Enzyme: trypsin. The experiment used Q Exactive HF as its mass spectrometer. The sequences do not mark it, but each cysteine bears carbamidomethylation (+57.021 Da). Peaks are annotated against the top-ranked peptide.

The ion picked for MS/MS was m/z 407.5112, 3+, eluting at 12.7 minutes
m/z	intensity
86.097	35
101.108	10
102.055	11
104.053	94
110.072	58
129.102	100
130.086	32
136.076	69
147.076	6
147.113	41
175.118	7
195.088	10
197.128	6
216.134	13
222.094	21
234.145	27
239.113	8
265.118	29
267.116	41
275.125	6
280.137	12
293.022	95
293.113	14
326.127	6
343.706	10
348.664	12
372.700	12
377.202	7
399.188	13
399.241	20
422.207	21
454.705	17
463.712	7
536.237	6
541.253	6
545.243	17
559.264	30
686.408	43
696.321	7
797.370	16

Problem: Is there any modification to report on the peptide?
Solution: No, there is none to report.

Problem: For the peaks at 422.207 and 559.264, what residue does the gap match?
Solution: The separation is 137.057, consistent with histidine (H) at residue mass 137.059.

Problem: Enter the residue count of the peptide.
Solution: Residue count: 10.

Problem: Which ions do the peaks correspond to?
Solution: 101.108 = immonium K, 102.055 = immonium E, 104.053 = immonium M, 110.072 = immonium H, 129.102 = y1-18, 130.086 = y1-17, 136.076 = immonium Y, 147.113 = y1, 195.088 = internal HG, 216.134 = y2-18, 234.145 = y2, 239.113 = internal TH, 265.118 = internal YE-28, 267.116 = a2, 275.125 = internal HH, 280.137 = y5^2, 293.113 = internal YE, 326.127 = internal HGM, 348.664 = y6^2, 399.188 = y7^2, 422.207 = y4, 454.705 = y8-18^2, 463.712 = y8^2, 536.237 = y9-18^2, 541.253 = y5-18, 545.243 = y9^2, 559.264 = y5, 696.321 = y6, 797.370 = y7

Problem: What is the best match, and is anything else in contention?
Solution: MYETHHGMSK
Probability: 0.99
Close rivals: none in contention